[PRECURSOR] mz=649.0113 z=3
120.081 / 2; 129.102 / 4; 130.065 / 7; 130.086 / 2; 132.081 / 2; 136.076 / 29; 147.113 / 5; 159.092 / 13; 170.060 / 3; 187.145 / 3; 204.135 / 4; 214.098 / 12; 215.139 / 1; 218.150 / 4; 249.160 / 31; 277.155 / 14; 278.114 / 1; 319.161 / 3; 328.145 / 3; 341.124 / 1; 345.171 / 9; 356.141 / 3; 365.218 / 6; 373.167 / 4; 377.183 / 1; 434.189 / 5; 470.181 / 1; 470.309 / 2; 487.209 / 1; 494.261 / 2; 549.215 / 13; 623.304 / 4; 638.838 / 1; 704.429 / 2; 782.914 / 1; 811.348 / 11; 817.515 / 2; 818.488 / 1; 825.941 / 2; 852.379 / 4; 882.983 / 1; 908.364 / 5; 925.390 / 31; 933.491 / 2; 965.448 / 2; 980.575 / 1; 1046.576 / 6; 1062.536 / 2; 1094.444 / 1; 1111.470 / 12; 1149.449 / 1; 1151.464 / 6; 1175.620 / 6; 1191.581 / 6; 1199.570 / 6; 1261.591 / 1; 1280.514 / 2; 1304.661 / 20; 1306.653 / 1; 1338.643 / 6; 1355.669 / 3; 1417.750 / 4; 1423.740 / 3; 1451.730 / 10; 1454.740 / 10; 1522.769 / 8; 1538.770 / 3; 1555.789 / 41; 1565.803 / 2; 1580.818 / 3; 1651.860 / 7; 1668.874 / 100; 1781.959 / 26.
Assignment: YLLTVRPHLNDEEFAK (high)
Modified residues: none | Theoretical neutral mass: 1944.0105 Da | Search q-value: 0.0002 | Protein match: Carnitine O-acetyltransferase (LOC113501564, A0A7E5WDR2) | Organism: Trichoplusia ni | Observed mass: 1944.012 Da
Fragment annotation: F immonium (120.08), y1-H2O (129.10), y1-NH3 (130.09), Y immonium (136.08), y1 (147.11), internal LT-CO (187.15), internal LT (215.14), y2 (218.15), a2 (249.16), b2 (277.16), y3 (365.22), internal LTVR (470.31), y4 (494.26), y5 (623.30), y14-H2O++ (825.94), y7 (852.38), b8 (980.58), y10 (1199.57), y11-NH3 (1338.64), y11 (1355.67), y12 (1454.74), y13-NH3 (1538.77), y13 (1555.79), b13 (1580.82), y14-NH3 (1651.86), y14 (1668.87), y15 (1781.96)

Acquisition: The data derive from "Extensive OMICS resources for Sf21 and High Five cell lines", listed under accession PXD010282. The study covers Spodoptera frugiperda and Trichoplusia ni. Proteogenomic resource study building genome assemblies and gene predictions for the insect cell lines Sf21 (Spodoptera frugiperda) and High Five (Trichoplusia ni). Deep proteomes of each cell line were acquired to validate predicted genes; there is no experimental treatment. Recorded for this sample: strain: High Five; material: cells; extract: tryptic peptides, high pH reversed-phase prefractionated; method: MaxQuant Andromeda peak list, HCD FTMS. The peptides come from proteins digested with trypsin. Processing: isotope clusters collapsed and converted to charge 1; other peaks left as measured.